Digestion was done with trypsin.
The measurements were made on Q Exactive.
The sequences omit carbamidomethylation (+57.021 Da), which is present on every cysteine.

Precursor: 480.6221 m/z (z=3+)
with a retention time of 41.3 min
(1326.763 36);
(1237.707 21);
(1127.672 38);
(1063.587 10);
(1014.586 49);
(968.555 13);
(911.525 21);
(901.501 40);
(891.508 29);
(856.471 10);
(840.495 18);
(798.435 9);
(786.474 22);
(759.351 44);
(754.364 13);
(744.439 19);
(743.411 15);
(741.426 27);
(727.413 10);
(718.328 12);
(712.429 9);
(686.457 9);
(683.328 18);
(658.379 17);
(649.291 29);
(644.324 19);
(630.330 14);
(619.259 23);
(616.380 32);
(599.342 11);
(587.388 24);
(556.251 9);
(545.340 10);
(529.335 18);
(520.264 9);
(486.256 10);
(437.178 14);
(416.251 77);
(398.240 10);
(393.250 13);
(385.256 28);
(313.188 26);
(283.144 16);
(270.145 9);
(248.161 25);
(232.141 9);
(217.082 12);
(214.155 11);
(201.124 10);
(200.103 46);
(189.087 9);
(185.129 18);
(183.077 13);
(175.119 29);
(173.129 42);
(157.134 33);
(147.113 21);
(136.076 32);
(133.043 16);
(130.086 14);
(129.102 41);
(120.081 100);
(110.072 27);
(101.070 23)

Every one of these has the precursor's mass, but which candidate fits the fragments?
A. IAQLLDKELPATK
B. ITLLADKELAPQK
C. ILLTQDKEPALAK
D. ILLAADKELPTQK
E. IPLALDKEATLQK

It's A: IAQLLDKELPATK. A count of matched b and y ions gives 13 for A, 2 for B, 2 for C, 2 for D and 2 for E.

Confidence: 99%
Ions assigned:
- imm(Q), 101.070
- y(1)-H2O+, 129.102
- y(1)-NH3+, 130.086
- y(1)+, 147.113
- a(2)+, 157.134
- b(2)+, 185.129
- y(2)+, 248.161
- PAT internal, 270.145
- b(3)+, 313.188
- y(4)-H2O+, 398.240
- y(4)+, 416.251
- LDKE internal, 486.256
- y(5)+, 529.335
- y(6)+, 658.379
- y(7)+, 786.474
- y(8)+, 901.501
- b(8)+, 911.525
- y(9)+, 1014.586
- y(10)+, 1127.672
- y(11)-H2O+, 1237.707
- y(12)+, 1326.763
Another precursor seems to contribute: RHPEYAVSVLLR, 3+, precursor 480.61. Ions: y(1)+ 175.119, b(4)+ 520.264, y(5)+ 587.388, b(5)+ 683.328, y(6)+ 686.457, b(6)+ 754.364